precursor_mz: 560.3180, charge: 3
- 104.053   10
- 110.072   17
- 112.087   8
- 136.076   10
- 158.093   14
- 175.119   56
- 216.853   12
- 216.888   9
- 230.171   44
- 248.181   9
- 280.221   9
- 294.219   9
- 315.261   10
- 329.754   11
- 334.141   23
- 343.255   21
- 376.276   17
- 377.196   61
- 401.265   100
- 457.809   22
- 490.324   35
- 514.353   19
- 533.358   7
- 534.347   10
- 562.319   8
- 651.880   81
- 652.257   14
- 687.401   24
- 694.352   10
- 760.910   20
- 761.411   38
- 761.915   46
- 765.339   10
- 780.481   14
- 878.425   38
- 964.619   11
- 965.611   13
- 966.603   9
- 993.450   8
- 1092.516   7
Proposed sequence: (tmt)-K(tmt)VDLIC(cam)DAMR (high)
Molecular formula: C66[13C]8H129N17[15N]2O20S2
Theoretical neutral mass: 1677.9312 Da
Precursor error: +0.6 ppm
Intensity explained: 59%
Backbone bonds with an ion: 8 of 9
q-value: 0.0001
Measured neutral mass: 1677.932 Da
Order not shown by the fragments: C6-D7
Peak identities:
- 104.053   10 <M immonium>
- 110.072   17 <?>
- 112.087   8 <R-NH3 immonium>
- 136.076   10 <?>
- 158.093   14 <y1-NH3>
- 175.119   56 <y1>
- 216.853   12 <?>
- 216.888   9 <?>
- 230.171   44 <tag ion>
- 248.181   9 <?>
- 280.221   9 <?>
- 294.219   9 <b1^2+>
- 315.261   10 <?>
- 329.754   11 <?>
- 334.141   23 <?>
- 343.255   21 <?>
- 376.276   17 <?>
- 377.196   61 <y3>
- 401.265   100 <b3^2+>
- 457.809   22 <b4^2+>
- 490.324   35 <?>
- 514.353   19 <b5^2+>
- 533.358   7 <?>
- 534.347   10 <?>
- 562.319   8 <?>
- 651.880   81 <b7^2+>
- 652.257   14 <y5>
- 687.401   24 <b8^2+>
- 694.352   10 <?>
- 760.910   20 <?>
- 761.411   38 <?>
- 761.915   46 <?>
- 765.339   10 <y6>
- 780.481   14 <?>
- 878.425   38 <y7>
- 964.619   11 <?>
- 965.611   13 <?>
- 966.603   9 <?>
- 993.450   8 <y8>
- 1092.516   7 <y9>

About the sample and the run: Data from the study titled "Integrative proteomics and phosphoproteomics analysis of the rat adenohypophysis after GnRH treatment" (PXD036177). The origin of the sample is Rattus norvegicus. Enzymatic digestion was performed using trypsin. The measurements used Q Exactive HF as the mass spectrometer and HCD for fragmentation.